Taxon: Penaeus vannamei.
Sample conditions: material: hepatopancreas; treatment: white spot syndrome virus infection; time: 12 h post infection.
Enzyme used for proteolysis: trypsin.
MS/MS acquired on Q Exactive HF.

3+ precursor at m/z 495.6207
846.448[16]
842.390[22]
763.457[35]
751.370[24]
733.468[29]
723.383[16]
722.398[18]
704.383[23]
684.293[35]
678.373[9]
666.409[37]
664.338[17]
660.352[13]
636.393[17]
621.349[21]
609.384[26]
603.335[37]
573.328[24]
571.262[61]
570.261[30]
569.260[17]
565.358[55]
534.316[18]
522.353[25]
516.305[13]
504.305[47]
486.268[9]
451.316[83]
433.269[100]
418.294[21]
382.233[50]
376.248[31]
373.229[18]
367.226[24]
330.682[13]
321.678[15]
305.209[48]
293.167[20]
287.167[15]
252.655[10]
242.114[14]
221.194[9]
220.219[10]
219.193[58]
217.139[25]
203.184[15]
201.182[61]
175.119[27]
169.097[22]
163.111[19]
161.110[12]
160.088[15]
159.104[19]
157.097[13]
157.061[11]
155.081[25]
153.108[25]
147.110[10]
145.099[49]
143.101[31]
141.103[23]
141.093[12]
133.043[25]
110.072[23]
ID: (itraq8)-AGTSTPGSAK(itraq8), probability 99%
Calculated mass: 1483.8456 Da | Precursor error: -3.6 ppm | Backbone bonds with an ion: 9 of 9 | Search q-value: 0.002 | Organism: Penaeus vannamei
Peak assignments:
846.448[16] ?
842.390[22] ?
763.457[35] y5
751.370[24] ?
733.468[29] ?
723.383[16] ?
722.398[18] b5
704.383[23] b5-H2O
684.293[35] ?
678.373[9] ?
666.409[37] y4
664.338[17] ?
660.352[13] ?
636.393[17] ?
621.349[21] b4
609.384[26] y3
603.335[37] b4-H2O
573.328[24] ?
571.262[61] ?
570.261[30] ?
569.260[17] ?
565.358[55] ?
534.316[18] b3
522.353[25] y2
516.305[13] b3-H2O
504.305[47] ?
486.268[9] ?
451.316[83] y1
433.269[100] b2
418.294[21] ?
382.233[50] y5 2+
376.248[31] b1
373.229[18] y5-H2O 2+
367.226[24] ?
330.682[13] ?
321.678[15] ?
305.209[48] tag ion
293.167[20] ?
287.167[15] ?
252.655[10] ?
242.114[14] int PGS
221.194[9] ?
220.219[10] ?
219.193[58] ?
217.139[25] ?
203.184[15] ?
201.182[61] ?
175.119[27] ?
169.097[22] ?
163.111[19] ?
161.110[12] ?
160.088[15] ?
159.104[19] ?
157.097[13] ?
157.061[11] ?
155.081[25] ?
153.108[25] ?
147.110[10] ?
145.099[49] ?
143.101[31] ?
141.103[23] ?
141.093[12] ?
133.043[25] ?
110.072[23] ?